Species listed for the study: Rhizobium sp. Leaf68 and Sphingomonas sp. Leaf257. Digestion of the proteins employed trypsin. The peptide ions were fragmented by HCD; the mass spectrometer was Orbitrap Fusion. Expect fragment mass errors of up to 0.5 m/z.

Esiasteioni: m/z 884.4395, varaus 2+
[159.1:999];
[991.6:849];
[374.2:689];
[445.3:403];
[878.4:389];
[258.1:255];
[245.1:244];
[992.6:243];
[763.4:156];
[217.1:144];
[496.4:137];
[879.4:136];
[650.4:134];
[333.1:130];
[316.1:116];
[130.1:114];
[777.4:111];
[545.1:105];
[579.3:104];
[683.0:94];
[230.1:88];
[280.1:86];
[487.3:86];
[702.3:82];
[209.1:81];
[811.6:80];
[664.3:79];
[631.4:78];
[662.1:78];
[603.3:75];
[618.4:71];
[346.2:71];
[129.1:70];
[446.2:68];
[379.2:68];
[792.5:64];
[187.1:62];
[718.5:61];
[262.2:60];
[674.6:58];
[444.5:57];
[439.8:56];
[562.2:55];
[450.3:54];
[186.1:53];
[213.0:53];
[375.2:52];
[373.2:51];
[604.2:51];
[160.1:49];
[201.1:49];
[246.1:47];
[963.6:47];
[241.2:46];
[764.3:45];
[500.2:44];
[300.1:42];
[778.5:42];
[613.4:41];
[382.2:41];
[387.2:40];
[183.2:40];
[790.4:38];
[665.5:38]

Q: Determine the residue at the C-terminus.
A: Glycine [G].

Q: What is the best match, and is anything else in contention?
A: HAAVAEALDLPFEAWAG (firm, 99%)

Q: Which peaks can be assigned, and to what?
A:
y2-H2O+	129.1
y2-NH3+	130.1
immonium W	159.1
b2+	209.1
b3-H2O+	262.2
b3+	280.1
y3-NH3+	316.1
y3+	333.1
b4+	379.2
b5+	450.3
b10++	496.4
b11++	545.1
b6+	579.3
b7+	650.4
b13++	683.0
b8+	763.4
b8+ 13C	764.3
y7+	777.4
y7+ 13C	778.5
b9+	878.4
b9+ 13C	879.4
b10+	991.6
b10+ 13C	992.6

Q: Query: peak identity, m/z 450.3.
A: It is b5+ at m/z 450.3: the first 5 residues (HAAVA), charge 1+.